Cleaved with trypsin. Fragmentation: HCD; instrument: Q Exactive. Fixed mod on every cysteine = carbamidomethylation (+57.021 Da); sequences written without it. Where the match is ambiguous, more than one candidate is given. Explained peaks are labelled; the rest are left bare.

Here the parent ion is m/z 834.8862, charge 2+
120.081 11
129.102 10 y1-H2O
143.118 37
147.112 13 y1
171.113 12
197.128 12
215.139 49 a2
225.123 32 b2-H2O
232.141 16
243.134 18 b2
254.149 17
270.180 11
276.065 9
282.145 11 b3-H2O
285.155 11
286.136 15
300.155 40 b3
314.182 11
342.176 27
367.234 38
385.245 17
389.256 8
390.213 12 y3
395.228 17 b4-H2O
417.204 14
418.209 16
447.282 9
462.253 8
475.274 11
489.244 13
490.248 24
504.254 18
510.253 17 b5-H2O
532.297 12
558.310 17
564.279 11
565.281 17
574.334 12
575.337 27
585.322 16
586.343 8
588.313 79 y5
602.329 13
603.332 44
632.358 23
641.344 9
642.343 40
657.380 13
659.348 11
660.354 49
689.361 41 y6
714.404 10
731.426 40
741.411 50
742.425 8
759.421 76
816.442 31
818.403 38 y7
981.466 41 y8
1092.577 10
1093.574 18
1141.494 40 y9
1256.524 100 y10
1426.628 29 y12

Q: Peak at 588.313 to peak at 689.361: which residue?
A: Here the gap is 101.048, a match for threonine (T) with its residue mass of 101.048.

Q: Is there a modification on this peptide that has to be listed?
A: None to report.

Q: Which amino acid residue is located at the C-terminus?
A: Lysine, written K.

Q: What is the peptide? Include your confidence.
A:
1. ELGIDCYETPTGWK, 99%

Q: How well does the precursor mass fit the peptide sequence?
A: Since the calculated m/z is 834.8823, the error works out to +4.6 ppm.

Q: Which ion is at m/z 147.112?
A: The m/z 147.112 peak is y1, meaning the last residue (K), charge 1+.